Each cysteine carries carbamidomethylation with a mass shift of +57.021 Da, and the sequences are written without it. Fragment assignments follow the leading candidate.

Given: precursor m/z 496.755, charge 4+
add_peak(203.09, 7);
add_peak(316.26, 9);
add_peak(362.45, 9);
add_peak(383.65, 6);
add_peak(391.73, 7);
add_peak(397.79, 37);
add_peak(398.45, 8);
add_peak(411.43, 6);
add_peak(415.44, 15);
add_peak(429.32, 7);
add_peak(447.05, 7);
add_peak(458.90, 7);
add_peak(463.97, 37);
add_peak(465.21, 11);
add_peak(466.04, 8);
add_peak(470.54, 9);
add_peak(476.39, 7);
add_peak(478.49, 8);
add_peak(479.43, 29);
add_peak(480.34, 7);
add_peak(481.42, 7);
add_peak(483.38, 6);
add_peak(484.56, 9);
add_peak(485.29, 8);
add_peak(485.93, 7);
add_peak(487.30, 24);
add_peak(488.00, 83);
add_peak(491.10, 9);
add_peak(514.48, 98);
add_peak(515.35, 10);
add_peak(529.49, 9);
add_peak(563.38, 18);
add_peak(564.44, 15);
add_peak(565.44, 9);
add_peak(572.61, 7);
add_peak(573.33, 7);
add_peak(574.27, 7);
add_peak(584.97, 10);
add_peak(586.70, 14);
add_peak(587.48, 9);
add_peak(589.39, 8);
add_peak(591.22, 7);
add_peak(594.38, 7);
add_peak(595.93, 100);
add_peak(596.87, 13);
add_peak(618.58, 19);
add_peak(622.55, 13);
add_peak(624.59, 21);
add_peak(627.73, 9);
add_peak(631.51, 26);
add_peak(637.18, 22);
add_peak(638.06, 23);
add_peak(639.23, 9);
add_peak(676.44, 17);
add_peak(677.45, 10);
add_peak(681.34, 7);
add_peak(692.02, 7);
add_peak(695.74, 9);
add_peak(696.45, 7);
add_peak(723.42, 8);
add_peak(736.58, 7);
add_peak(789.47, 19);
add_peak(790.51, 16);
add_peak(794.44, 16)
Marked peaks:
362.45 → b6++
397.79 → b7++ or y9+++
463.97 → y7++
479.43 → b8++
514.48 → y8++
594.38 → b5
595.93 → y9++
624.59 → y15+++
631.51 → y10++
638.06 → b11++
695.74 → y11++
723.42 → b6
794.44 → b7
Interpretation: LTHLEEAYTSEHWLVR
Posterior probability: 0.99
Not ruled out: -
Mods: none | Bonds covered: 7 of 15 | Precursor neutral mass: 1982.991 Da | Order not fixed by the main ion series: T2-E5, S10-E11, H12-R16

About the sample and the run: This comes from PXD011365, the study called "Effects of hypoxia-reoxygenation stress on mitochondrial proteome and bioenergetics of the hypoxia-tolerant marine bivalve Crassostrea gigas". Source species: Magallana gigas. Recorded for this sample: material: gill mitochondria; extract: phosphoprotein-enriched mitochondrial proteins. The peptides result from digestion with trypsin. Fragment masses are of low resolution, good to about 0.5 m/z.